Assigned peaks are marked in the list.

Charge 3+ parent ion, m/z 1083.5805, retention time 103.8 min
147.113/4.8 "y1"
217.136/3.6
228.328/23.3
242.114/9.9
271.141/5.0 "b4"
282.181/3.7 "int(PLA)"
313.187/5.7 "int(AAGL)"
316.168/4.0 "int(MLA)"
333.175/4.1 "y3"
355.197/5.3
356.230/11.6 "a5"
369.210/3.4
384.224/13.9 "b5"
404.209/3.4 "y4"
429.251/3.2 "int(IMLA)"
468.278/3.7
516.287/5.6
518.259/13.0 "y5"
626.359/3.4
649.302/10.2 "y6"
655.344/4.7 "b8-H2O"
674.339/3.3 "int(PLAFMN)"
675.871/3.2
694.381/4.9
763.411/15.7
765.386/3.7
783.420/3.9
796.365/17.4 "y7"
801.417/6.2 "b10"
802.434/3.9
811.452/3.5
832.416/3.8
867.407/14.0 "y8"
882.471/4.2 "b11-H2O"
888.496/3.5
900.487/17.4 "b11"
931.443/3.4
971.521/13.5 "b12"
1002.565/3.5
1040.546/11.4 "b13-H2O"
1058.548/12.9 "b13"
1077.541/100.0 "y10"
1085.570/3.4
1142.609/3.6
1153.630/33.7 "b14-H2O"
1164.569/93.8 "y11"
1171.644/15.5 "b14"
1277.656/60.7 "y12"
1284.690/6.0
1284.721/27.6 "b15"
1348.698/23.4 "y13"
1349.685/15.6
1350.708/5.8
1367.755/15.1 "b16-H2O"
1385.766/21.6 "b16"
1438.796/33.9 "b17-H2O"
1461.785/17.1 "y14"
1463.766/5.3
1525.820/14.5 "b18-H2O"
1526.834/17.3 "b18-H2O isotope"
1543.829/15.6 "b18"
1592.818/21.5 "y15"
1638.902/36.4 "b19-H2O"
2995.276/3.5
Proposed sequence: AAAGLSTTGAVASLITASIMLAISPLAFMNAADK
Probability: 0.99
Next best: none found
Chemical formula: C143H242N36O45S2
Cleavages seen: 23 of 33
Precursor neutral mass: 3247.720 Da
Stretches of unproven order: A1-G4, S6-A10, A17-S18, P25-L26, A32-D33

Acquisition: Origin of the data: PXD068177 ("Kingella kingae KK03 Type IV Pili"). The sample was obtained from Kingella kingae PYKK081. Proteomic identification of proteins in purified type IV pili from wild-type Kingella kingae strain KK03, used to find the minor pilins that make up the pilus. A single pilus preparation was analysed; the rest of the study used genetics, adherence, motility and transformation assays. Digestion protease: trypsin. Tandem mass spectra were obtained on Orbitrap Exploris 480.